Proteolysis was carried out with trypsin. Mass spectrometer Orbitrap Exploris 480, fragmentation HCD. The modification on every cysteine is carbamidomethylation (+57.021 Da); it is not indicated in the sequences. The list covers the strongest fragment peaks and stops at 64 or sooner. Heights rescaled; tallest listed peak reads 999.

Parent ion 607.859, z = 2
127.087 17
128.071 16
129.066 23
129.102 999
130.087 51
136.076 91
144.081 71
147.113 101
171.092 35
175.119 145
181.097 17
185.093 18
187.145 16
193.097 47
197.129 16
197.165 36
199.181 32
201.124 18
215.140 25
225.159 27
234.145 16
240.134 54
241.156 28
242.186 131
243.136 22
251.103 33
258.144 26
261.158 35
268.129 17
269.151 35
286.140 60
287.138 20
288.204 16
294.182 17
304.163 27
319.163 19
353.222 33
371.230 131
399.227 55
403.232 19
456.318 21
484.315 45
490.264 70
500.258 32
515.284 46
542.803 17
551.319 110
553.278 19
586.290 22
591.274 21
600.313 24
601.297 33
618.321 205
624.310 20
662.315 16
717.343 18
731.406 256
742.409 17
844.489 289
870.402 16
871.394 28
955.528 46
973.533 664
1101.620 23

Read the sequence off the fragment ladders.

Precursor (2+) at m/z 607.859: neutral mass 1213.703 Da.

For the y series, read from the C-terminus and start from water plus a proton (19.018):
y1 175.119: +156.101 = R
y2 304.163: +129.044 = E
y3 403.232: +99.069 = V
y4 490.264: +87.032 = S
y5 618.321: +128.057 = Q
y6 731.406: +113.085 = L/I
y7 844.489: +113.083 = L/I
y8 973.533: +129.044 = E
y9 1101.620: +128.087 = K
MH+ minus the last y ion: 113.09 = L/I

b ladder, read from the N-terminal end, beginning with a proton (1.007):
b2 242.186: +241.179 = possibly K + L/I (order not shown)
b3 371.230: +129.044 = E
b4 484.315: +113.085 = L/I

The matching peptide is LKELIQSVER; 1213.703 Da is its calculated mass. Caveat: nothing in these steps tells L from I.

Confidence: firm
Peak labels:
* 175.12 = y1+
* 215.14 = internal-EL-CO
* 225.16 = b2-NH3+
* 240.13 = internal-KE-H2O
* 242.19 = b2+
* 243.14 = internal-EL
* 258.14 = internal-KE
* 287.14 = y2-NH3+
* 304.16 = y2+
* 353.22 = b3-H2O+
* 371.23 = b3+
* 403.23 = y3+
* 456.32 = a4+
* 484.32 = b4+
* 490.26 = y4+
* 542.80 = y9-NH3++
* 551.32 = y9++
* 600.31 = y5-H2O+
* 601.30 = y5-NH3+
* 618.32 = y5+
* 731.41 = y6+
* 844.49 = y7+
* 955.53 = y8-H2O+
* 973.53 = y8+
* 1101.62 = y9+